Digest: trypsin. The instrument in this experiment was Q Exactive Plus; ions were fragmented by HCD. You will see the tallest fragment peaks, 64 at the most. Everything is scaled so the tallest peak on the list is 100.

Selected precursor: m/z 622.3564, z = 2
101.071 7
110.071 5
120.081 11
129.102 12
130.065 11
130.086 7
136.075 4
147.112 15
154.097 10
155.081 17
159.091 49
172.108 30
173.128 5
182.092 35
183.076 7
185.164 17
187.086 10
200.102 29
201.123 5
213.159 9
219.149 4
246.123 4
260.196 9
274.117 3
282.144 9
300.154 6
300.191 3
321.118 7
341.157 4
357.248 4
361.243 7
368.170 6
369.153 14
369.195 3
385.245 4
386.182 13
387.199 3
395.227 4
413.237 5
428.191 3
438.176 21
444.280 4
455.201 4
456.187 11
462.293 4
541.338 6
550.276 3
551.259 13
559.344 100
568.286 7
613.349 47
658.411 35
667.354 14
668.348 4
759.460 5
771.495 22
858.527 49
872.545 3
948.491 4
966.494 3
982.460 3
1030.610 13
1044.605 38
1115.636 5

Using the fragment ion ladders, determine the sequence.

The precursor m/z of 622.3564 at charge 2+ translates to a neutral mass of 1242.698 Da.

y ladder as read from the C-terminus, with water plus a proton (19.018) as the base:
y1 147.112: +128.094 = K
y2 260.196: +113.084 = L/I
y3 361.243: +101.047 = T
y4 462.293: +101.050 = T
y5 559.344: +97.051 = P
y6 658.411: +99.067 = V
y7 771.495: +113.084 = L/I
y8 858.527: +87.032 = S
y9 1044.605: +186.078 = W
y10 1115.636: +71.031 = A
Delta (MH+ - last y): 128.07 = Q

In the b series, reading runs from the N-terminus and begins at a proton (1.007):
b2 200.102: +199.095 = a gap, perhaps A + Q
b3 386.182: +186.080 = W

Peptide: QAWSLVPTTIK | calculated mass: 1242.697 Da. These steps cannot tell L from I.

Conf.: 99%
Labelled peaks:
147.112,y1+
260.196,y2+
361.243,y3+
462.293,y4+
559.344,y5+
658.411,y6+
771.495,y7+
858.527,y8+
1044.605,y9+
1115.636,y10+
200.102,b2+
386.182,b3+
129.102,y1-H2O+
130.086,y1-NH3+
444.280,y4-H2O+
541.338,y5-H2O+
182.092,b2-H2O+
183.076,b2-NH3+
368.170,b3-H2O+
369.153,b3-NH3+
455.201,b4-H2O+
456.187,b4-NH3+
568.286,b5-H2O+
667.354,b6-H2O+
966.494,b9-H2O+
101.071,a1+
172.108,a2+
613.349,precursor-H2O++
173.128,SL-CO internal
185.164,LV-CO internal
201.123,SL internal
213.159,LV internal
246.123,WS-CO internal
274.117,WS internal
282.144,PTT-H2O internal
300.154,PTT internal
300.191,SLV internal
387.199,WSL internal
413.237,PTTI internal
159.091,immonium W